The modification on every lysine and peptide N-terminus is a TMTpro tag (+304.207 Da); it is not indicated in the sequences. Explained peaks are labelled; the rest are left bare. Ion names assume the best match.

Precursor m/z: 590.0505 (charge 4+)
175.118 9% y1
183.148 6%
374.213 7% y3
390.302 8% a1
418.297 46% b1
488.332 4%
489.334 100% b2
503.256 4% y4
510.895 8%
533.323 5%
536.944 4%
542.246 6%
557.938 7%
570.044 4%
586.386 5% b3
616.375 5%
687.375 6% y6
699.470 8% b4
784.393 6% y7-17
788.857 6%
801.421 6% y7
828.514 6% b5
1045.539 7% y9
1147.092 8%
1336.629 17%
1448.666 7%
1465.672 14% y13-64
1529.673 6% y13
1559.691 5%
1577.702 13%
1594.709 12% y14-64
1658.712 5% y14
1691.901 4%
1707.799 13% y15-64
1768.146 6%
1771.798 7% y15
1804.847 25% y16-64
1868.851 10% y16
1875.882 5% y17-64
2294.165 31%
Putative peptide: IAPLEEGM[+15.9949]LPFNLAEAQR with a calcium ion in place of two protons (+37.947 Da) (unlocalised) (strong, 90%)
Protein match: Electrogenic aspartate/glutamate antiporter SLC25A13, mitochondrial (Slc25a13, Q9QXX4)
Protein's organism: Mus musculus
Precursor neutral mass: 2356.173 Da

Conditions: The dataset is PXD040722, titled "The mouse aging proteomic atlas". Biological source: Mus musculus. The sample: strain: C57BL/6J; genotype: wild type; mixed in run: ages 6, 15, 24 and 30 months. The proteins were cleaved with trypsin. These spectra were measured on Orbitrap Fusion Lumos.